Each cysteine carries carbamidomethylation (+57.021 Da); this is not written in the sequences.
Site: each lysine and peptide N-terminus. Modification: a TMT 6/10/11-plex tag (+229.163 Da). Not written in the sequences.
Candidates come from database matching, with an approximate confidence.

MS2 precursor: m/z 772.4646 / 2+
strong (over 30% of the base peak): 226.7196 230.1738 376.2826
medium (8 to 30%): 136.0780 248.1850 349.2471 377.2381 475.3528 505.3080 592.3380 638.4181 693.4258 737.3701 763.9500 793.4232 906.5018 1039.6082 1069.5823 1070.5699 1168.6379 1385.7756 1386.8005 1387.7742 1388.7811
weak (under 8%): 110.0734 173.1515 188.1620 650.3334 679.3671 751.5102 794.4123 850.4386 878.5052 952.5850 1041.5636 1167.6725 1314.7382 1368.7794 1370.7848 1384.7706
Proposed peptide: FQSSNLYVK
Estimated probability: 99%
Next best: -
Mods: only the fixed ones; Bond coverage: 8 of 8; From protein: Polyadenylate-binding protein 2 (PAB2, P42731); Protein's organism: Arabidopsis thaliana; Precursor neutral mass: 1542.915 Da; Residues the ladder does not order: none
Ion assignments:
- 376.2826: y1
- 475.3528: y2
- 638.4181: y3
- 751.5102: y4
- 952.5850: y6
- 1039.6082: y7
- 1167.6725: y8
- 377.2381: b1
- 505.3080: b2
- 592.3380: b3
- 679.3671: b4
- 793.4232: b5
- 906.5018: b6
- 1069.5823: b7
- 1168.6379: b8
- 349.2471: a1
- 878.5052: a6
- 1041.5636: a7
- 763.9500: precursor-NH3^2
- 136.0780: immonium Y
- 230.1738: whole tag
- 1070.5699: b7+i

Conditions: The sample originates from Arabidopsis thaliana. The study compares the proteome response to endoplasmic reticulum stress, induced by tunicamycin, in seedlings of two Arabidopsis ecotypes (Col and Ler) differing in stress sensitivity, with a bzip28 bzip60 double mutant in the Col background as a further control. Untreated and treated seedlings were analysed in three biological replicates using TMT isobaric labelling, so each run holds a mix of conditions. Conditions of this sample: material: whole seedlings. The peptides come from proteins digested with trypsin. Mass spectrometer Q Exactive, fragmentation HCD.